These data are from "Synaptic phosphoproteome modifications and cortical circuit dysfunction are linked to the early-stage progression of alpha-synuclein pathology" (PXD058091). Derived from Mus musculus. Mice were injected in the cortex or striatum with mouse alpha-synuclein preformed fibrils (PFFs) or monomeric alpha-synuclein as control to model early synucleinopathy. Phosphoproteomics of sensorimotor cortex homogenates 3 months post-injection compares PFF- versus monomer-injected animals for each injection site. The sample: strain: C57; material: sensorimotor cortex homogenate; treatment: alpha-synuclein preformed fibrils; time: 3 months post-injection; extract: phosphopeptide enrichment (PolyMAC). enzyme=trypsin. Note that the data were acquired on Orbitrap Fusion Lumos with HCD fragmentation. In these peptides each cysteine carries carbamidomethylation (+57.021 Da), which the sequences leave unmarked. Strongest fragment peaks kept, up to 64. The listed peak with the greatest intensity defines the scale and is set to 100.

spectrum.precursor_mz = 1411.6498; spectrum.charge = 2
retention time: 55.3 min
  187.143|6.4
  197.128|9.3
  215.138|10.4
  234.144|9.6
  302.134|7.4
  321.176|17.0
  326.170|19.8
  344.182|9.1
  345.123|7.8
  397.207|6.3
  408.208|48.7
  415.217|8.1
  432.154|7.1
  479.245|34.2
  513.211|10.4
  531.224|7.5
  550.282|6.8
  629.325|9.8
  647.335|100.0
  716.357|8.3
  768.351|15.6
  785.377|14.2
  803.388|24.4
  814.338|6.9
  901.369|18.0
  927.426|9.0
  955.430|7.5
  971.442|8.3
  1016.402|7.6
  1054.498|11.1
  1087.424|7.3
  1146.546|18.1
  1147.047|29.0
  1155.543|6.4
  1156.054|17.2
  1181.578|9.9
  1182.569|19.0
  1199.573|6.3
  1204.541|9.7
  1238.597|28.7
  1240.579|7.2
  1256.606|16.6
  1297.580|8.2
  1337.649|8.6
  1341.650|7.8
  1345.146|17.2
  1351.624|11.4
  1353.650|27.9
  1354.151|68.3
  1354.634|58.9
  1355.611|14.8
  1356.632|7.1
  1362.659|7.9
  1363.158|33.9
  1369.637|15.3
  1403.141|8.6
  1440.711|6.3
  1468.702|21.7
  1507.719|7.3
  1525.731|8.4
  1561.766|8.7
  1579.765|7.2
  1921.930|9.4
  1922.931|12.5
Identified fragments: 234.144 y2; 321.176 y3; 408.208 y4; 479.245 y5; 550.282 y6; 647.335 y7; 814.338 y8; 901.369 y9; 1016.402 y10; 1087.424 y11; 1297.580 y13; 1204.541 y24^2+; 215.138 b2; 344.182 b3; 415.217 b4; 1369.637 b13; 1468.702 b14; 1525.731 b15; 1921.930 b19; 629.325 y7-H2O; 716.357 y8-H3PO4; 803.388 y9-H3PO4; 1256.606 y14-H3PO4; 1579.765 y17-H3PO4; 1155.543 y24-H3PO4^2+; 197.128 b2-H2O; 326.170 b3-H2O; 397.207 b4-H2O; 927.426 b9-H2O; 1351.624 b13-H2O; 1507.719 b15-H2O; 187.143 a2; 1341.650 a13; 1440.711 a14; 1362.659 prec-H3PO4^2+; 1403.141 prec-NH3^2+; 302.134 int TEA; 345.123 int PSC; 432.154 int PSCS; 531.224 int PSCSV; 1156.054 y24-H3PO4^2+ isotope; 1922.931 b19 isotope
Suggested sequence: LTEAPSCSVSISHVGPIADSS[Phospho]PAASSSK
Confidence: high, 98%
Mods: phosphorylation on S21; Chemical formula: C114H189N32O47PS; Calculated monoisotopic mass: 2821.2841 Da; Explained intensity: 58%; Backbone bonds with an ion: 16 of 27; Protein: PHD finger protein 24 (Phf24, Q80TL4); Order not fixed by the main ion series: L1-T2, P5-H13, P16-I17, S27-K28